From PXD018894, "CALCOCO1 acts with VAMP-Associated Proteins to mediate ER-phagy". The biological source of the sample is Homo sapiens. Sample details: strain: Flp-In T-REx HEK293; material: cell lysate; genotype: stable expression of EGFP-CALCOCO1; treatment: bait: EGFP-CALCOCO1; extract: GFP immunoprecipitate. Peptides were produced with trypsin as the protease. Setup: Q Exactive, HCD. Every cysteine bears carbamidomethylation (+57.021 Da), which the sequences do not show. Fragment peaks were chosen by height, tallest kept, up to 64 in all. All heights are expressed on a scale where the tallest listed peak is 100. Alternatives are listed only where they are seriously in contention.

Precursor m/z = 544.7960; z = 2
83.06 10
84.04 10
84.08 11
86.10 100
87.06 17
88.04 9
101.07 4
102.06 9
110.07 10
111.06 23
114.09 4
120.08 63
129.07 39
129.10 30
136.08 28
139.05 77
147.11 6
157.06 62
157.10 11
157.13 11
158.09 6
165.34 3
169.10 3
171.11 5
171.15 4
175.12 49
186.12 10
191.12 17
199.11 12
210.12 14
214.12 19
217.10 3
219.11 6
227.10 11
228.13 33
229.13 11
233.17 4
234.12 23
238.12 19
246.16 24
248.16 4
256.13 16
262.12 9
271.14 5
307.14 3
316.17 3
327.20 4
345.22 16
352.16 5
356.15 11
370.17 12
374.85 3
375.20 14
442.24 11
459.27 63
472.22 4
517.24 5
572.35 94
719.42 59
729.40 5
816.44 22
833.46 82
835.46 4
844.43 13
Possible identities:
1. [Acetyl]-GGVNFLNVAR - 0.85
2. other - 0.15
Formula: C48H77N15O14
Calculated mass: 1087.5774 Da
Error: +0.0 ppm
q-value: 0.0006
Fragment matches: 86.10 [imm(L/I)] | 87.06 [imm(N)] | 120.08 [imm(F)] | 129.07 [a2] | 129.10 [int. GV-CO] | 139.05 [b2-H2O] | 157.06 [b2] | 157.10 [int. GV] | 158.09 [y1-NH3] | 171.11 [int. VA] | 175.12 [y1] | 186.12 [int. VN-CO] | 214.12 [int. VN] | 228.13 [a3] | 229.13 [y2-NH3] | 234.12 [int. NF-CO] | 238.12 [b3-H2O] | 246.16 [y2] | 256.13 [b3] | 262.12 [int. NF] | 271.14 [int. GVN] | 327.20 [int. LNV] | 345.22 [y3] | 352.16 [b4-H2O] | 370.17 [b4] | 375.20 [int. NFL] | 442.24 [y4-NH3] | 459.27 [y4] | 517.24 [b5] | 572.35 [y5] | 719.42 [y6] | 816.44 [y7-NH3] | 833.46 [y7]